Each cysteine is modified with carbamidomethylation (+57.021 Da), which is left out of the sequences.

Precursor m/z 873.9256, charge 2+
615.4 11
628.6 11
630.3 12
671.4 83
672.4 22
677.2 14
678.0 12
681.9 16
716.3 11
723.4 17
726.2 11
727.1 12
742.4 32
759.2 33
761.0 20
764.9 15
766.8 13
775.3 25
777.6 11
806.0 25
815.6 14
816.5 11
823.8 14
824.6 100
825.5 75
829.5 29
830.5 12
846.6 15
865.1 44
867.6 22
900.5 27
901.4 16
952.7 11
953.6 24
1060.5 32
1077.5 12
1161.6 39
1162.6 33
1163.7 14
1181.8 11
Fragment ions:
y6+ 671.4
y7+ 742.4
y8+ 829.5
y9+ 900.5
y10+ 1060.5
y11+ 1161.6
y15++ 723.4
y16++ 759.2
p-H2O++ 865.1
y6+ M+1 672.4
y8+ M+1 830.5
y9+ M+1 901.4
y11+ M+1 1162.6
Interpretation: TEAGGGLTCASAPQGTLR
Assignment confidence: 0.99
Elemental formula: C70H119N23O27S
Calculated monoisotopic mass: 1745.8366 Da
Bonds covered: 8 of 17
Protein: DNA-directed RNA polymerase I subunit RPA34 (POLR1G, O15446)
Organism: Homo sapiens
Neutral mass: 1745.837 Da
Cleavage: one end was not made by the enzyme

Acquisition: Sample organism: Homo sapiens. Conditions of this sample: strain: HEK293 Flp-In T-REx; material: centrosome-nucleus complexes; extract: streptavidin pull-down (BioID). The sample was digested using trypsin. The mass spectrometer used was Orbitrap Fusion, with CID as the fragmentation method. Fragment masses are of low resolution, good to about 0.5 m/z.